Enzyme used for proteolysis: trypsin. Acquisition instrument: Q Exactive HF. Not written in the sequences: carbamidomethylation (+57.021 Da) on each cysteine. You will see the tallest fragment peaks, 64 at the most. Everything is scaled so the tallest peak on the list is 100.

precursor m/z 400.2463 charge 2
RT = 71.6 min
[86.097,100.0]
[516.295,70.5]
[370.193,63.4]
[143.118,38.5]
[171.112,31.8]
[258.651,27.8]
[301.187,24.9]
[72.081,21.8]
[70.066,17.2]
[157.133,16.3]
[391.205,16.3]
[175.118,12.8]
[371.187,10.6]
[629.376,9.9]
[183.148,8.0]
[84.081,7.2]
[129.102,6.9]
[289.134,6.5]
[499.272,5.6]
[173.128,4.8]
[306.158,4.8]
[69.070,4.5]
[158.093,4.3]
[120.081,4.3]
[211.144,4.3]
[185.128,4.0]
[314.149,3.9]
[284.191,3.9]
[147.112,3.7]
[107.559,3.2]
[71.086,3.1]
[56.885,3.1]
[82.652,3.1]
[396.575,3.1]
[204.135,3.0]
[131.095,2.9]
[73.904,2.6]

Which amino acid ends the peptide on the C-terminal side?
Arginine (R)

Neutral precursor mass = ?
Take the m/z, subtract 1.00728, multiply what remains by 2, and you get 798.478 Da.

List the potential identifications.
#1 AVIPIMR 98%

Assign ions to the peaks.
{"y1": 175.118, "y2": 306.158, "y4": 516.295, "y4^2+": 258.651, "y5": 629.376, "b2": 171.112, "b3": 284.191, "y1-17": 158.093, "y2-17": 289.134, "y4-17": 499.272, "a2": 143.118, "int IP-28": 183.148, "int IP": 211.144, "P immonium": 70.066, "V immonium": 72.081, "L/I immonium": 86.097}

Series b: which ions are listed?
b2 and b3.

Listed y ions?
y1, y2, y4 and y5.

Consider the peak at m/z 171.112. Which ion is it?
The signal at m/z 171.112 is annotated b2: the first 2 residues (AV), charge 1+.

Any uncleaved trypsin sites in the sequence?
None were missed.